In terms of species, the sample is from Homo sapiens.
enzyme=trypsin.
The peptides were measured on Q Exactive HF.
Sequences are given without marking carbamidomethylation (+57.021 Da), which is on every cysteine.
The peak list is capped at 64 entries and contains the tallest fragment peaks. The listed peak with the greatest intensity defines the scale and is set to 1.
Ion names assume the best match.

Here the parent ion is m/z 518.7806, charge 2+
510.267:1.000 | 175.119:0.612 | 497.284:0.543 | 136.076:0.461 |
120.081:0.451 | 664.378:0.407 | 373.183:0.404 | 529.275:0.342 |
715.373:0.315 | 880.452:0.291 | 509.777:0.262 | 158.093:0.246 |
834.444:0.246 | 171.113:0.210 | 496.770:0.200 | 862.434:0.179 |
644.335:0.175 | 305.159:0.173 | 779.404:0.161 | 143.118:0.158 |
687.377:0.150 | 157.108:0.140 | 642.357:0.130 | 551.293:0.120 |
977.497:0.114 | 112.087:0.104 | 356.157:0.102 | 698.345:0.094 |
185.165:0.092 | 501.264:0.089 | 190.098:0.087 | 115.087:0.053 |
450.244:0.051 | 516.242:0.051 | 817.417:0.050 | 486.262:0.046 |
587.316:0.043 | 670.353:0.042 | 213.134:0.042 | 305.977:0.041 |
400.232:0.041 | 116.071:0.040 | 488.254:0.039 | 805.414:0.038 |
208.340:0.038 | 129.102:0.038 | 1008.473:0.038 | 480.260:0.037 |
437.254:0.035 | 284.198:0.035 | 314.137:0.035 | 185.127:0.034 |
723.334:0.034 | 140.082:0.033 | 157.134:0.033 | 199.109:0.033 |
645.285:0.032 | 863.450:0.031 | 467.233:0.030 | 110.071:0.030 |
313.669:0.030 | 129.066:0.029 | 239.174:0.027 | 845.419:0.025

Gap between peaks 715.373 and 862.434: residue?
The spacing comes out at 147.061. That corresponds to phenylalanine (F), residue mass 147.068.

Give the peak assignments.
175.119 -> y1 +R, 450.244 -> y4 +GAF, 551.293 -> y5 +T, 664.378 -> y6 +L, 779.404 -> y7 +D, 880.452 -> y8 +T, 373.183 -> b3 +RTD, 486.262 -> b4 +L, 587.316 -> b5 +T, 644.335 -> b6 +G, 715.373 -> b7 +A, 862.434 -> b8 +F, 157.108 -> y1-H2O, 158.093 -> y1-NH3, 305.159 -> y2-NH3, 356.157 -> b3-NH3, 313.669 -> b6-H2O++, 698.345 -> b7-NH3, 845.419 -> b8-NH3, 687.377 -> a7, 834.444 -> a8, 509.777 -> precursor-H2O++, 510.267 -> precursor-NH3++, 129.066 -> internal GA, 112.087 -> Imm-R-NH3, 120.081 -> Imm-F

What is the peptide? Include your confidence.
RTDLTGAFR
Assignment confidence: secure
Alternatives: none found

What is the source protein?
Aromatic-L-amino-acid decarboxylase (DDC, P20711), residues 319 to 327.

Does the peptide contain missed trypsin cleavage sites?
Cleavage did not occur after R1; the total is 1.

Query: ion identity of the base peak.
The peak at m/z 510.267 comes from precursor-NH3++, that is, the whole peptide after loss of ammonia.